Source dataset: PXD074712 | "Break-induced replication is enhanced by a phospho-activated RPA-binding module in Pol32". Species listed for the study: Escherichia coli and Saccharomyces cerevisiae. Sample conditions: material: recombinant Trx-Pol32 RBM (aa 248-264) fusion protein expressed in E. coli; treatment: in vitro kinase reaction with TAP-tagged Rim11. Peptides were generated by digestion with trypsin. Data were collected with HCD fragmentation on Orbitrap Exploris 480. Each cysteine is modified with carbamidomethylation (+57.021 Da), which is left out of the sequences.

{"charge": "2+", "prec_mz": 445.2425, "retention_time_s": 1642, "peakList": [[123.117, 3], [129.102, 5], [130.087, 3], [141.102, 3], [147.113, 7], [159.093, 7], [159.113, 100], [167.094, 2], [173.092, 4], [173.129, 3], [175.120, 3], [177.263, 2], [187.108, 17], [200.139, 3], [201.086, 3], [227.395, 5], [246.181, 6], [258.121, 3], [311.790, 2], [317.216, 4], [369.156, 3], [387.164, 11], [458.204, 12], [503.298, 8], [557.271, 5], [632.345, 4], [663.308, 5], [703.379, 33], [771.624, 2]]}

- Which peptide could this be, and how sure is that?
  SVAEWAVK
Certainty: high
Not ruled out: none close

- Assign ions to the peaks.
  147.113 [y1] | 246.181 [y2] | 317.216 [y3] | 503.298 [y4] | 632.345 [y5] | 703.379 [y6] | 187.108 [b2] | 129.102 [y1-H2O] | 130.087 [y1-NH3] | 159.113 [a2] | 173.092 [internal AE-CO] | 201.086 [internal AE] | 369.156 [internal AEW-H2O] | 387.164 [internal AEW] | 458.204 [internal AEWA] | 159.093 [imm. W]

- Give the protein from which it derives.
  Phosphoenolpyruvate-dependent phosphotransferase system (ptsP, P37177, Escherichia coli), residues 266 to 273.

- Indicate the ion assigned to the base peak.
  m/z 159.113 is a2: the first 2 residues (SV), charge 1+, minus CO.

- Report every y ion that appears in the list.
  y1, y2, y3, y4, y5 and y6.

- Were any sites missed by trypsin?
  Zero.